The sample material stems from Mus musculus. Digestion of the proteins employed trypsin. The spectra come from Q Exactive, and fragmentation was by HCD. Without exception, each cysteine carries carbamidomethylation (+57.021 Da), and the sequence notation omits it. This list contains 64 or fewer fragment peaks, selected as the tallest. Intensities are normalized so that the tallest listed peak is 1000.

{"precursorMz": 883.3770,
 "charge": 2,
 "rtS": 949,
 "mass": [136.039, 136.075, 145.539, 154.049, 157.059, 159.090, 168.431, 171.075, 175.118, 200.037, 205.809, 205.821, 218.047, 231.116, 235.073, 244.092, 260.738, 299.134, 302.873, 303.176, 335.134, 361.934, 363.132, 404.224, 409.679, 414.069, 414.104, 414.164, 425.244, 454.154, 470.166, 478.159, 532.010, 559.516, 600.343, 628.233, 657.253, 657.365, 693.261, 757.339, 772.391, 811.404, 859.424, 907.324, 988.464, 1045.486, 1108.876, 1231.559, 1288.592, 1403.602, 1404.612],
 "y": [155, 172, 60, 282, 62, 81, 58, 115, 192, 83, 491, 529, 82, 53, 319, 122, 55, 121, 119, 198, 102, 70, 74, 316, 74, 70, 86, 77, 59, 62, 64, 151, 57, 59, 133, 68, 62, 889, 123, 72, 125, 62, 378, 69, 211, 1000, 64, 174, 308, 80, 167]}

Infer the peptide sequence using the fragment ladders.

Precursor m/z = 883.3770, charge = 2+, neutral mass = 1764.739 Da.

Reading the y ions from the C-terminus, with water plus a proton (19.018) as the start:
y1 175.118: +156.100 = R
y(n) 303.176: +128.058 = a gap that may be Q, or A + G (this step gives no order)
y(n) 404.224: +101.048 = T
y(n) 600.343: +196.119 = a gap that may be P + V (this step gives no order)
y(n) 657.365: +57.022 = G
y(n) 772.391: +115.026 = D
y(n) 859.424: +87.033 = S
y(n) 988.464: +129.040 = E
y(n) 1045.486: +57.022 = G
y(n) 1231.559: +186.073 = W
y(n) 1288.592: +57.033 = G
y(n) 1403.602: +115.010 = D
From the final y ion to the whole peptide (MH+): 362.14 = residues left unassigned

Beginning at a proton (1.007), read the b ions from the N-terminus:
b2 235.073: +234.066 = a gap that may be M(+15.99) + S (this step gives no order)
b3 363.132: +128.059 = Q
b4 478.159: +115.027 = D
b(n) 907.324: +429.165 = residues left unassigned

That gives (234.066 Da)QDGWGESDG(196.119 Da)T(128.058 Da)R; these steps do not settle the rest.

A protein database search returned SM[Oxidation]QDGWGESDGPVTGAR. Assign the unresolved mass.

234.066: SM[Oxidation], 234.067 by calculation
196.119: PV, 196.121 by calculation
128.058: GA, 128.059 by calculation
Whole peptide: calculated 1764.737 Da, measured 1764.739.

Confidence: very high
Assigned peaks:
159.090 → immonium W
171.075 → b2-CH4SO
175.118 → y1
235.073 → b2
244.092 → int. QD
299.134 → b3-CH4SO
303.176 → y3
335.134 → a3
363.132 → b3
404.224 → y4
478.159 → b4
600.343 → y6
657.365 → y7
757.339 → y15-H2O++
772.391 → y8
859.424 → y9
907.324 → b8
988.464 → y10
1045.486 → y11
1231.559 → y12
1288.592 → y13
1403.602 → y14